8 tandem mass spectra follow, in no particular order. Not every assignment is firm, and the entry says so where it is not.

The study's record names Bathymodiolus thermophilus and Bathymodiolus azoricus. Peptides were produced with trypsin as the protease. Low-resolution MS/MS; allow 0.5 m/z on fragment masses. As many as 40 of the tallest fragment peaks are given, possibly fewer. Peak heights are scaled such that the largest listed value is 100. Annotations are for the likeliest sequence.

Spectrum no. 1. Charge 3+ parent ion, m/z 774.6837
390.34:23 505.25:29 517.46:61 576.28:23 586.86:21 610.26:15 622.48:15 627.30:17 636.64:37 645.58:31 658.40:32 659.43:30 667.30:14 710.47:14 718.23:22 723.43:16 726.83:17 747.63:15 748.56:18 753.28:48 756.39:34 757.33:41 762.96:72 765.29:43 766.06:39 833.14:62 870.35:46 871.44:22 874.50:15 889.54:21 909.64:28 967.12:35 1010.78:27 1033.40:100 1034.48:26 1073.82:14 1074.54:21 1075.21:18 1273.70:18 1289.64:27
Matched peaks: 390.34 [y4]; 505.25 [y5]; 517.46 [y9++]; 576.28 [y6]; 586.86 [b11-H2O++]; 610.26 [y11++]; 645.58 [b12++]; 658.40 [b6]; 667.30 [y12++]; 723.43 [y7]; 726.83 [b13++]; 833.14 [y15++]; 870.35 [y8]; 871.44 [y8 M+1]; 889.54 [y16++]; 909.64 [b16++]; 967.12 [b17++]; 1010.78 [b18++]; 1033.40 [y9]; 1034.48 [y9 M+1]; 1074.54 [b20++]; 1289.64 [b12]
Plausible peptides:
- GETEKLPSFNSVYM(ox)M(ox)ADSGAR (prob. 99%)
Precursor error: -0.5 ppm
Explained intensity: 58%
Precursor neutral mass: 2321.029 Da

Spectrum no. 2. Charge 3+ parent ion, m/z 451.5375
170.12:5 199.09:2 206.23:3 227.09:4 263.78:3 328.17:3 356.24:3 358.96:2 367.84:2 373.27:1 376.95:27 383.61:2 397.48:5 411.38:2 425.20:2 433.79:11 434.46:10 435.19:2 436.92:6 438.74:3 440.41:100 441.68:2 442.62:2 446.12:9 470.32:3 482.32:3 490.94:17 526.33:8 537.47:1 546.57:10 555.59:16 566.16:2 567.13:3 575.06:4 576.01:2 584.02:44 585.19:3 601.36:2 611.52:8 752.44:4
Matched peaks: 206.23 [y3++]; 263.78 [y4++]; 328.17 [y5++]; 376.95 [y6++]; 411.38 [y3]; 433.79 [y7++]; 490.94 [y8++]; 526.33 [y4]; 546.57 [y9-H2O++ or y9-NH3++]; 555.59 [y9++]; 584.02 [y10++]; 601.36 [b5]; 752.44 [y6]
Plausible peptides:
- WGENNPEDHVR (prob. 99%)
Precursor error: +0.1 ppm
Explained intensity: 44%
Precursor neutral mass: 1351.591 Da

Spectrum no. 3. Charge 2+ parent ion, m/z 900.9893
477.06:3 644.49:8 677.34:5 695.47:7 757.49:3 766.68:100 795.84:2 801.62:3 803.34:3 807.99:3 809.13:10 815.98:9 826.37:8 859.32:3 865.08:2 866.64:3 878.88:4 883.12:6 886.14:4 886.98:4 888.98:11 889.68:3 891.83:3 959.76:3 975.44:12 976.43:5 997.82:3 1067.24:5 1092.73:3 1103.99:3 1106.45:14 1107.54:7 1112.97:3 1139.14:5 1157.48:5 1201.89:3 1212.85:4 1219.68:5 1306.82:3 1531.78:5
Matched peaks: 644.49 [y5]; 677.34 [b7-H2O]; 695.47 [b7]; 766.68 [y13++]; 815.98 [y14++]; 826.37 [b8]; 975.44 [y8]; 1106.45 [y9]; 1107.54 [y9 M+1]; 1157.48 [b11]; 1219.68 [y10]; 1306.82 [y11]; 1531.78 [y13]
Plausible peptides:
- AVVPQSIMPAYPWLTK (prob. 99%)
Precursor error: -0.2 ppm
Explained intensity: 64%
Precursor neutral mass: 1799.964 Da

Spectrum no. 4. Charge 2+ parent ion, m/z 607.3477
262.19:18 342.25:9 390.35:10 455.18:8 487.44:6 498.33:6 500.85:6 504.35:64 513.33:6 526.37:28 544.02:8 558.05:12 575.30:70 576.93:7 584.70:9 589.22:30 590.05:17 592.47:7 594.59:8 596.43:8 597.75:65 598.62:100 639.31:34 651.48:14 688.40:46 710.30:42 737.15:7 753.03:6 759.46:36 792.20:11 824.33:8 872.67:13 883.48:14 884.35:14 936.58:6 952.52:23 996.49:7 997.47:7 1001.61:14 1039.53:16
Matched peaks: 262.19 [y2]; 342.25 [b3]; 390.35 [y3]; 455.18 [b4]; 487.44 [y4-NH3]; 498.33 [a5]; 504.35 [y4]; 526.37 [b5]; 575.30 [y5]; 598.62 [prec-H2O++]; 639.31 [b6]; 688.40 [y6]; 710.30 [b7]; 759.46 [y7]; 824.33 [b8]; 872.67 [y8]; 952.52 [b9]; 1001.61 [y9]; 1039.53 [b10]
Plausible peptides:
- IVEIAIANQSR (prob. 99%)
Precursor error: -1.5 ppm
Explained intensity: 67%
Precursor neutral mass: 1212.681 Da

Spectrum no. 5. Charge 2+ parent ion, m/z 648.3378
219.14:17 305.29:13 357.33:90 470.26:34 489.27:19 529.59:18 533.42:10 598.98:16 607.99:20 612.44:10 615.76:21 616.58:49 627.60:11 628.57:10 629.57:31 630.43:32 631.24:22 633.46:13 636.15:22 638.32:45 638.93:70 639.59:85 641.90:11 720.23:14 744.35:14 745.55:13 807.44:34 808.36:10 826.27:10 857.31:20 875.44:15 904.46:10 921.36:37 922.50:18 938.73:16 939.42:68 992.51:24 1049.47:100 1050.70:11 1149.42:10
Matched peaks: 219.14 [a2]; 357.33 [y3]; 470.26 [y4]; 489.27 [b5]; 633.46 [y5]; 639.59 [prec-H2O++]; 720.23 [y6]; 807.44 [y7]; 826.27 [b8]; 921.36 [b9-H2O]; 922.50 [b9-H2O M+1]; 939.42 [b9]; 992.51 [y9]; 1049.47 [y10]; 1149.42 [b11]
Plausible peptides:
- M(ox)VGGQSSYLPLK (prob. 99%)
Precursor error: +1.5 ppm
Explained intensity: 52%
Precursor neutral mass: 1294.661 Da

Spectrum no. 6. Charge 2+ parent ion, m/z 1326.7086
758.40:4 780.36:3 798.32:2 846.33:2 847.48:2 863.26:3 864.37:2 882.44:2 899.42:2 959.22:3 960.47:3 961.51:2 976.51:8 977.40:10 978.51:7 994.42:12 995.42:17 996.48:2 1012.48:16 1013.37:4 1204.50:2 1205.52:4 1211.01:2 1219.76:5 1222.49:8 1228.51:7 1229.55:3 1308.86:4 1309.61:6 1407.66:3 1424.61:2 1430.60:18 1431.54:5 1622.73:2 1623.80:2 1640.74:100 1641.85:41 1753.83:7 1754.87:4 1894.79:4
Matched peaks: 758.40 [y7]; 882.44 [b8-NH3]; 899.42 [b8]; 994.42 [b9-H2O]; 995.42 [b9-NH3]; 996.48 [b9-NH3 M+1]; 1012.48 [b9]; 1013.37 [b9 M+1]; 1204.50 [b11-H2O]; 1205.52 [b11-NH3]; 1219.76 [y22++]; 1222.49 [b11]; 1228.51 [y11]; 1229.55 [y11 M+1]; 1407.66 [b13-NH3]; 1424.61 [b13]; 1430.60 [y13]; 1431.54 [y13 M+1]; 1622.73 [y15-H2O]; 1640.74 [y15]; 1641.85 [y15 M+1]; 1894.79 [b17]
Plausible peptides:
- TLSLNNQQIPITTGNWISDLQPAK (prob. 90%)
Precursor error: +4.1 ppm
Explained intensity: 79%
Precursor neutral mass: 2651.403 Da

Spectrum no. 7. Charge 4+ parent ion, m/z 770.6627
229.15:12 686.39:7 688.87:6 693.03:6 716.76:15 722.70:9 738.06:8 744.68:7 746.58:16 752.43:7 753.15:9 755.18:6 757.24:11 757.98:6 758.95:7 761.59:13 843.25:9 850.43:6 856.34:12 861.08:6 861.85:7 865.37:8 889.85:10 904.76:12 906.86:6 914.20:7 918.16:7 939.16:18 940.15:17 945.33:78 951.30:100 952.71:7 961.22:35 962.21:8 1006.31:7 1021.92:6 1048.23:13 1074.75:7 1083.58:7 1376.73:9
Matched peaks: 229.15 [y2]; 755.18 [b16++]; 843.25 [y8]; 1048.23 [b22++]; 1074.75 [b23-H2O++]; 1083.58 [b23++]; 1376.73 [b29++]
Plausible peptides:
- VVGAVVSVVPVVGNTMDAAIDTAADTLDAVPL (prob. 60%)
Precursor neutral mass: 3078.622 Da

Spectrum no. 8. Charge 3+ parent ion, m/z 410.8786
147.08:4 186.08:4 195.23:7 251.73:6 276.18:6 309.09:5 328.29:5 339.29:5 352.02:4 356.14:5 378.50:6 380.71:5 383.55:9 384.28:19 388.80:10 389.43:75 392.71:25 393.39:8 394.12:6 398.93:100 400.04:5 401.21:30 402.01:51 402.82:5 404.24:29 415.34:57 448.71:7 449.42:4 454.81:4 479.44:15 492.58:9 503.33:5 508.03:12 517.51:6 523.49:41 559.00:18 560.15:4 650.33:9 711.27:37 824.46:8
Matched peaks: 147.08 [y1]; 195.23 [y3++]; 251.73 [y4++]; 276.18 [y2]; 309.09 [y5++]; 356.14 [b7-H2O++]; 384.28 [b4-H2O]; 389.43 [y3]; 402.01 [b4]; 402.82 [b4 M+1]; 415.34 [y7++]; 479.44 [y8++]; 508.03 [y9++]; 711.27 [b7-H2O]
Plausible peptides:
- ESGKPDDIIEK (prob. 99%)
Precursor error: +0.0 ppm
Explained intensity: 45%
Precursor neutral mass: 1229.614 Da